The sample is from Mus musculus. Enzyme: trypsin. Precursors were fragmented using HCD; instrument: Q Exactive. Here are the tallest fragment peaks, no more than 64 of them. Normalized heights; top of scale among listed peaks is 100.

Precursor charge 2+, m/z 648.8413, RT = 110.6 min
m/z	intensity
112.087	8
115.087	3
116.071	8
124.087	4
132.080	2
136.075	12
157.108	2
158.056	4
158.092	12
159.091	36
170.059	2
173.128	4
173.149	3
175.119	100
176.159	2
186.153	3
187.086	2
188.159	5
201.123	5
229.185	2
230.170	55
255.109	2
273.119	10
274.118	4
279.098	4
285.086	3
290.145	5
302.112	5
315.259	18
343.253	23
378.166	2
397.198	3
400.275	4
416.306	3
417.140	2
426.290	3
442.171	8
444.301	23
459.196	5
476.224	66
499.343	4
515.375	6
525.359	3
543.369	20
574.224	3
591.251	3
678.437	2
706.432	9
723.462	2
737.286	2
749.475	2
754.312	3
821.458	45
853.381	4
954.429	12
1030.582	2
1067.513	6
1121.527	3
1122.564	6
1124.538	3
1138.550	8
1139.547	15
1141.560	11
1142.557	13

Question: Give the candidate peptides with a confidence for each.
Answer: [+229.1629]-LTVYDWDR - 0.99

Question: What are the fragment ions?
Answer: R-NH3 immonium 112.09, Y immonium 136.08, y1-H2O+ 157.11, y1-NH3+ 158.09, W immonium 159.09, internal-TV-CO 173.13, y1+ 175.12, internal-TV 201.12, whole tag 230.17, y2-NH3+ 273.12, internal-DW-CO 274.12, internal-YD 279.10, y2+ 290.15, internal-DW 302.11, a1+ 315.26, b1+ 343.25, internal-VYD 378.17, a2+ 416.31, internal-DWD 417.14, b2-H2O+ 426.29, b2+ 444.30, y3-NH3+ 459.20, y3+ 476.22, a3+ 515.38, b3-H2O+ 525.36, b3+ 543.37, y4-NH3+ 574.22, y4+ 591.25, a4+ 678.44, b4+ 706.43, y5-NH3+ 737.29, y5+ 754.31, b5+ 821.46, y6+ 853.38, y7+ 954.43, b7+ 1122.56